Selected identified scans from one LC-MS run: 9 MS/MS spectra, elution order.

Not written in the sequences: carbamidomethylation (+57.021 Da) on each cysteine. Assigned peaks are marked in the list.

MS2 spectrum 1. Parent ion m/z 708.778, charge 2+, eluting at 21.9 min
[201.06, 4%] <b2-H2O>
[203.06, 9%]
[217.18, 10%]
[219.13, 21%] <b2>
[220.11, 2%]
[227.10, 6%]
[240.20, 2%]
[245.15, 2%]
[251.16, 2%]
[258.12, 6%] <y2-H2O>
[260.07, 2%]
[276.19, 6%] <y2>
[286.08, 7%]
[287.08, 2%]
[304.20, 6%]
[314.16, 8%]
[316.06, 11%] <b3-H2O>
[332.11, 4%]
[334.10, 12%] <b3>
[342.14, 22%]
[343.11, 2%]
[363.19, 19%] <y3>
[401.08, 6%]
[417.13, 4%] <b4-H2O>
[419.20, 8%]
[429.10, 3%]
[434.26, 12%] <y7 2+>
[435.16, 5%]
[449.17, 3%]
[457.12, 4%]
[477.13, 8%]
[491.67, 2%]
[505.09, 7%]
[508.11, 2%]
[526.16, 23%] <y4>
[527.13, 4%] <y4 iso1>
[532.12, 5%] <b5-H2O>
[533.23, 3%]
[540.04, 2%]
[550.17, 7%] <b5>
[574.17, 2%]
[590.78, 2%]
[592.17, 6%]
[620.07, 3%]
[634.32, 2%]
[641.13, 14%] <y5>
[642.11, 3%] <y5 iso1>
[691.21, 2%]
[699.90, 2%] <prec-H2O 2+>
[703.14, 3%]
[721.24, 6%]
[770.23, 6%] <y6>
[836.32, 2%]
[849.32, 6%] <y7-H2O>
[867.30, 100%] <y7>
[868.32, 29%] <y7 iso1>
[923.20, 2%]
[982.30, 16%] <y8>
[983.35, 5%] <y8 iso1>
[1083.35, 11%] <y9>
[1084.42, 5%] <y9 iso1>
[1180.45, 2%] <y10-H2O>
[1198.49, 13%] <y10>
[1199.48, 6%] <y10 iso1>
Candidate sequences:
- MSDTDPEDYSEK, probability 99%
Modifications: none | Calculated mass: 1415.5399 Da | Matched intensity: 67% | From protein: Uncharacterized lipoprotein YcdA (ycdA, O34538) | Position in protein: 99-110

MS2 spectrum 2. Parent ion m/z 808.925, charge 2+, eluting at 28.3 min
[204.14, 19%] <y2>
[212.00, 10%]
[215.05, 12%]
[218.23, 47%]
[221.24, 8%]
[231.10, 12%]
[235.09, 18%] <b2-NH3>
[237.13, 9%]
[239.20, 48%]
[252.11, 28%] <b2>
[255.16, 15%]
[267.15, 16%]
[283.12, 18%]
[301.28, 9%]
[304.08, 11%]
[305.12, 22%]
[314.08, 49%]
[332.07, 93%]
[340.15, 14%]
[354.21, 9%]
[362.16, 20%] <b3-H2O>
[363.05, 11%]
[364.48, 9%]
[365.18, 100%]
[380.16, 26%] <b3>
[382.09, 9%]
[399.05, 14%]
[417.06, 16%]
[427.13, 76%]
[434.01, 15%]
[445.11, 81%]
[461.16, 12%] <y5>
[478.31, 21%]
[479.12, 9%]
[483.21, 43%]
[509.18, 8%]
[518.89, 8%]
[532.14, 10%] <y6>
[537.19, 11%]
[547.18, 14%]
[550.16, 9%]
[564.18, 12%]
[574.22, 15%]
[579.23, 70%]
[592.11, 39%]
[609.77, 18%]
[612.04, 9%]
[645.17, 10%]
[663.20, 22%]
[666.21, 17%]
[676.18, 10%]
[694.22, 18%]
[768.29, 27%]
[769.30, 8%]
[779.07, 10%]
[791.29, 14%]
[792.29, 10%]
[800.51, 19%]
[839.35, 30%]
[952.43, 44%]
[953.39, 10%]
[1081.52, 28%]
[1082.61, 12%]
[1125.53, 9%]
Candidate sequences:
- NHQIYTTQVASGLGK, probability 90%
Modifications: none | Calculated mass: 1615.8318 Da | Matched intensity: 9% | From protein: Putative major teichoic acid biosynthesis protein C (tagC, P27622) | Position in protein: 37-51

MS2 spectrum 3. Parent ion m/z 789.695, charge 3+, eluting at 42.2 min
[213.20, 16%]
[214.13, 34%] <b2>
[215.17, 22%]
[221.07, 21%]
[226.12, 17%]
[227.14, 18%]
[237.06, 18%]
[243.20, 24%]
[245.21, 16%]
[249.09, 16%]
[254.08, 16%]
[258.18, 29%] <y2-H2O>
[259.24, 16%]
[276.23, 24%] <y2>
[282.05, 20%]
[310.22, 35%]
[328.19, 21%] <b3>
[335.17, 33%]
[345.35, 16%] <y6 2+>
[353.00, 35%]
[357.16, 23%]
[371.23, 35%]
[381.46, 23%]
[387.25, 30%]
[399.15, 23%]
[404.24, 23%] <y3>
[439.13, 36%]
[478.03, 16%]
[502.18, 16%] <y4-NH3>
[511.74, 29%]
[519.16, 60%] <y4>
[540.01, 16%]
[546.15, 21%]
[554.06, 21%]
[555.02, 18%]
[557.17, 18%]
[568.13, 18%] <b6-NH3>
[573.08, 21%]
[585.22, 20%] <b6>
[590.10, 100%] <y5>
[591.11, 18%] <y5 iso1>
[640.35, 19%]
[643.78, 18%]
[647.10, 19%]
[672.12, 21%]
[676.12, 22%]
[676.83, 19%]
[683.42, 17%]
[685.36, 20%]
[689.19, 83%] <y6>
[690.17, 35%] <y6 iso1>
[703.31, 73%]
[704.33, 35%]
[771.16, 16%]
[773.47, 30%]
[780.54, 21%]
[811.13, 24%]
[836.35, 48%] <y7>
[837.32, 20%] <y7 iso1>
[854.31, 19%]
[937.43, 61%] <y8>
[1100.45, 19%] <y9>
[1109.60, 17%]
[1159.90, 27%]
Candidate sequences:
- NVNSGLSSTYDEYTFVADQEK, probability 99%
Modifications: none | Calculated mass: 2366.0550 Da | Matched intensity: 38% | From protein: Swarming motility protein SwrC (swrC, O31501) | Position in protein: 724-744

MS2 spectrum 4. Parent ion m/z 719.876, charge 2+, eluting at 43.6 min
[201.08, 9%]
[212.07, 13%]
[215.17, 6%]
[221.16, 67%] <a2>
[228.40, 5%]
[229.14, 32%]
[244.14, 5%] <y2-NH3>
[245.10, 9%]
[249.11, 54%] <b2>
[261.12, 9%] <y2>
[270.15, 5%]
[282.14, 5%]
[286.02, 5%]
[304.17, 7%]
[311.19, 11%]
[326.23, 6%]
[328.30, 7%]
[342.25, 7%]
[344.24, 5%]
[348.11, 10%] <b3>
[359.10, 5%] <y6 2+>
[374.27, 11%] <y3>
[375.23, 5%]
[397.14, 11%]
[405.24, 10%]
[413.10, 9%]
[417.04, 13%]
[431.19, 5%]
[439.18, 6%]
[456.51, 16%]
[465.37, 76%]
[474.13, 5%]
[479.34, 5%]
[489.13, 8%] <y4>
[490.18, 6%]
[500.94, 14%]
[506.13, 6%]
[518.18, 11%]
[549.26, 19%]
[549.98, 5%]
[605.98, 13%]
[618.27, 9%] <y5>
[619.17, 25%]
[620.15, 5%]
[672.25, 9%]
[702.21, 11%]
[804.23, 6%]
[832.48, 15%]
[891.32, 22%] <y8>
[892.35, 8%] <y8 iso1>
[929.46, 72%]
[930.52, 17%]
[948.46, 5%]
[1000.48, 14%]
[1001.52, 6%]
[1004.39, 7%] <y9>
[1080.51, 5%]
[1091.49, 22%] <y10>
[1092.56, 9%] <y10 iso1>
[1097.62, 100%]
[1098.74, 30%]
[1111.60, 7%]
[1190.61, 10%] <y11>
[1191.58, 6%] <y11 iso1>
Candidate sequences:
- TFVSISSVEDLNK, probability 99%
Modifications: none | Calculated mass: 1437.7351 Da | Matched intensity: 27% | From protein: Phage-like element PBSX protein XkdK (xkdK, P54331) | Position in protein: 50-62

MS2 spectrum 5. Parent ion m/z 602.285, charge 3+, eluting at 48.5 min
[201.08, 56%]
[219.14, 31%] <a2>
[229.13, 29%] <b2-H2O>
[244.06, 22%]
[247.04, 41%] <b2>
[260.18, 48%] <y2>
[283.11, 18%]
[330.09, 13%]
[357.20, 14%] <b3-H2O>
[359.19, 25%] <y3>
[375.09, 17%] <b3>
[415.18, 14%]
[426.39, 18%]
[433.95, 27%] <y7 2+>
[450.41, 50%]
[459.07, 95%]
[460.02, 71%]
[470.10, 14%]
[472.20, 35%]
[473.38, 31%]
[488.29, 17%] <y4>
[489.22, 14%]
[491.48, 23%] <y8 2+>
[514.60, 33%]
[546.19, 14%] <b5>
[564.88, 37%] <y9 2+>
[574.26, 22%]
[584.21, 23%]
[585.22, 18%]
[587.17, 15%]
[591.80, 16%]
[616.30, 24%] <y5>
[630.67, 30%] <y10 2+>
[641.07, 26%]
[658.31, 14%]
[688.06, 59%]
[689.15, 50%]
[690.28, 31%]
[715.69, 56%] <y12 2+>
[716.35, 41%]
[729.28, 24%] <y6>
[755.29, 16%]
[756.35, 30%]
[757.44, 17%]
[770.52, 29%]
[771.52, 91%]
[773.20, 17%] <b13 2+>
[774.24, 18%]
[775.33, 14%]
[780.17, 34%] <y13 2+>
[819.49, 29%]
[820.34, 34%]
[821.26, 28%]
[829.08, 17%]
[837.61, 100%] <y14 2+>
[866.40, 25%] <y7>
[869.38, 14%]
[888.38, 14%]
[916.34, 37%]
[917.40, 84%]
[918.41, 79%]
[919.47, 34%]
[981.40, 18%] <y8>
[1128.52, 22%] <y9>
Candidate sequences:
- MDQGNMFDHIQEVLK, probability 99%
Modifications: none | Calculated mass: 1803.8284 Da | Matched intensity: 33% | From protein: Polyketide synthase PksN (pksN, O31782) | Position in protein: 3945-3959

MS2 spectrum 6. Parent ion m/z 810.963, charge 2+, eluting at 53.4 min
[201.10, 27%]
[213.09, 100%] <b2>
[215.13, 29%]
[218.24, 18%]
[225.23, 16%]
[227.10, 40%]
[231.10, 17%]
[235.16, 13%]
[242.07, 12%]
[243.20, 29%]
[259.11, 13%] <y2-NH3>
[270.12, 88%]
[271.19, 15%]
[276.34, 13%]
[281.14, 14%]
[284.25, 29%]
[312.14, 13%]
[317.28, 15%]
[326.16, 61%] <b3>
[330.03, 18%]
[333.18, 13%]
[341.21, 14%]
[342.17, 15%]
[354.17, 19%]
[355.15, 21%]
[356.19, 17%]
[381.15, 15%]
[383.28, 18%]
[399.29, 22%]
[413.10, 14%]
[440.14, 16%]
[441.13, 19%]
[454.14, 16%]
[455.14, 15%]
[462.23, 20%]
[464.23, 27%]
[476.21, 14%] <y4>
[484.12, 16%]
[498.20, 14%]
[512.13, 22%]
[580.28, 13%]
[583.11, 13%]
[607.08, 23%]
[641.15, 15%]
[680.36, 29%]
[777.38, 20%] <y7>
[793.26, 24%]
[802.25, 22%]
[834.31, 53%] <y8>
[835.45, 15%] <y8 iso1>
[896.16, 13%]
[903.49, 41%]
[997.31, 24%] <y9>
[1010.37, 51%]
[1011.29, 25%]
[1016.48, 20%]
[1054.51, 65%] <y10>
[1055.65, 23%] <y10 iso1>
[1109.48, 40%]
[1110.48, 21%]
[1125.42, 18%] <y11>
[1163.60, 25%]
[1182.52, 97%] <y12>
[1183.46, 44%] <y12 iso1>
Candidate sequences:
- IVILGAGYGGLMTVTR, probability 99%
Modifications: none | Calculated mass: 1619.9069 Da | Matched intensity: 33% | From protein: NADH dehydrogenase-like protein YumB (yumB, O05267) | Position in protein: 8-23

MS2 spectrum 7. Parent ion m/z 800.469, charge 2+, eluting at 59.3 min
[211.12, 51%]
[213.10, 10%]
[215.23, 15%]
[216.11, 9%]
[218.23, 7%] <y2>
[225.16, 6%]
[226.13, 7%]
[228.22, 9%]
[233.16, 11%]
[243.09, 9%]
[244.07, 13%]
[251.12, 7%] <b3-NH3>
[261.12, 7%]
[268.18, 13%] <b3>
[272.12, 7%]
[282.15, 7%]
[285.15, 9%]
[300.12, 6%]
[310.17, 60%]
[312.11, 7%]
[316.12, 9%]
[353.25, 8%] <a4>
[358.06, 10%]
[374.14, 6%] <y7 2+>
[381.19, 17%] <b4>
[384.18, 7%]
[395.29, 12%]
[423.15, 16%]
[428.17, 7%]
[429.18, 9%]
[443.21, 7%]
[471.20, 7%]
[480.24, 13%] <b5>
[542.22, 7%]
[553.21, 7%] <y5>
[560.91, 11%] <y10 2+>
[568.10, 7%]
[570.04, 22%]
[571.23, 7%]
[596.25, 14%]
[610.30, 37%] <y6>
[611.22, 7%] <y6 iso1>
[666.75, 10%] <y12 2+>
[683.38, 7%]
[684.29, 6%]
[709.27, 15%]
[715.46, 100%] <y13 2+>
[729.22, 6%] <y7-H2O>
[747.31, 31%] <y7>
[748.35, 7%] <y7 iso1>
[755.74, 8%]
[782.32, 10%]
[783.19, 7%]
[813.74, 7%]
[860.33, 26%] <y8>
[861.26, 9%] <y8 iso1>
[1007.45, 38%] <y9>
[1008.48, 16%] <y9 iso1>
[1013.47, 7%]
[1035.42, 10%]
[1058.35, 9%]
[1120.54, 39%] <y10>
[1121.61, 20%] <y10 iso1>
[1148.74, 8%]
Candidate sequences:
- AVPLVIFIHGFTSAK, probability 99%
Modifications: none | Calculated mass: 1598.9184 Da | Matched intensity: 48% | From protein: Putative esterase YitV (yitV, P70948) | Position in protein: 26-40

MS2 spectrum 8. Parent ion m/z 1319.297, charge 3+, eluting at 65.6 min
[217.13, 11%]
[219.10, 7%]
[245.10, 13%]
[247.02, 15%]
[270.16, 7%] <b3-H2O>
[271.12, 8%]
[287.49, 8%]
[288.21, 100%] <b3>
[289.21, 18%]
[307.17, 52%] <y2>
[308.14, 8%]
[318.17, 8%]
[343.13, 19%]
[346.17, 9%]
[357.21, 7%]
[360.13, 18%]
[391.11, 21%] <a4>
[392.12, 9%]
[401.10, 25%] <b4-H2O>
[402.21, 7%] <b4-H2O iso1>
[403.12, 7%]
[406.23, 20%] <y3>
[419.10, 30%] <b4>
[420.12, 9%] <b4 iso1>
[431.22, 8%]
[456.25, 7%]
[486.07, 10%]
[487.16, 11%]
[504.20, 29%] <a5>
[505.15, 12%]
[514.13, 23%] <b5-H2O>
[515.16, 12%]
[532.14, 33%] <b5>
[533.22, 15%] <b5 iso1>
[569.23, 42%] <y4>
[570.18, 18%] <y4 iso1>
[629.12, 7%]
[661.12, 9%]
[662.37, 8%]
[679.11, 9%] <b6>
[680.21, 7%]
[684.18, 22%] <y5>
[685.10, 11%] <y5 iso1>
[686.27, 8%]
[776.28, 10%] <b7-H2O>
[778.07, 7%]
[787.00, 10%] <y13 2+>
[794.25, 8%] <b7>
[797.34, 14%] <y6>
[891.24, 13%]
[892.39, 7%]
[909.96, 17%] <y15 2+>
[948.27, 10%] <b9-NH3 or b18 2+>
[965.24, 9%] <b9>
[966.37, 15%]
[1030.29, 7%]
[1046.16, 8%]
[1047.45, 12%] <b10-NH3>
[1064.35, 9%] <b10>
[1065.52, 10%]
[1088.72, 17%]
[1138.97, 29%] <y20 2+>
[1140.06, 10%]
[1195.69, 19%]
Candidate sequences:
- TADMLFDNGVLTCEITGGEIFVHPNANEILDYVCK, probability 90%
Modifications: only the fixed ones | Calculated mass: 3954.8478 Da | Matched intensity: 61% | From protein: Antilisterial bacteriocin subtilosin biosynthesis protein AlbA (albA, P71011) | Position in protein: 156-190

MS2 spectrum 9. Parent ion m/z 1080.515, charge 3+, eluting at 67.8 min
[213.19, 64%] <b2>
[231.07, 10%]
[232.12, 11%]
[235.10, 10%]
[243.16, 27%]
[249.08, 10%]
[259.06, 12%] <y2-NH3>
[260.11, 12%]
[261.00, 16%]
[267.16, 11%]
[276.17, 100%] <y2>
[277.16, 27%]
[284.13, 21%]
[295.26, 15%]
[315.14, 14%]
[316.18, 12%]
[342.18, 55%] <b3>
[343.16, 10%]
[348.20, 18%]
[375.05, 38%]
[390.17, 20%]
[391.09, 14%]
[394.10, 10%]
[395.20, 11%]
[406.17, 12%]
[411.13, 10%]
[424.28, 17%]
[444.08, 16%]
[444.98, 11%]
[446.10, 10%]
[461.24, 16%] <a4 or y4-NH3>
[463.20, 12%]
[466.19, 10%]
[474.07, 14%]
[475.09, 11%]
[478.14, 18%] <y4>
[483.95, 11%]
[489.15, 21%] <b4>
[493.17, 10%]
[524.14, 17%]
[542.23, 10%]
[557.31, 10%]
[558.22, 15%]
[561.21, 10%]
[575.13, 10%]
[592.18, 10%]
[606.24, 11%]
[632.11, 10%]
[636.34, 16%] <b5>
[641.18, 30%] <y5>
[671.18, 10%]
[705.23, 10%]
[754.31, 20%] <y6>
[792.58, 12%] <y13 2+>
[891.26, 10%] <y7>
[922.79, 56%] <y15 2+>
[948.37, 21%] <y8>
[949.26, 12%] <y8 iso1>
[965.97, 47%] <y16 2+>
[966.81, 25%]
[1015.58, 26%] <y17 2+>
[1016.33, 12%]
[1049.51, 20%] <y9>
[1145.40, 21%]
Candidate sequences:
- VLEFFSIDCVVSPYIEEYTGHLYSDTR, probability 99%
Modifications: only the fixed ones | Calculated mass: 3238.5169 Da | Matched intensity: 47% | From protein: SPbeta prophage-derived glycosyltransferase SunS (sunS, O31986) | Position in protein: 155-181

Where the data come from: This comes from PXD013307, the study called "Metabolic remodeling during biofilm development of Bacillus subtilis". Species: Bacillus subtilis subsp. subtilis NCIB 3610 = ATCC 6051 = DSM 10. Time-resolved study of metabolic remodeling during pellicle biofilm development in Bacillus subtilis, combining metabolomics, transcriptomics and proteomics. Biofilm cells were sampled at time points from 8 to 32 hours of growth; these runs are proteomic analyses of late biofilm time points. Protein digestion was performed with trypsin. Fragmentation by HCD. MS2 resolution: low (0.5 m/z tolerance).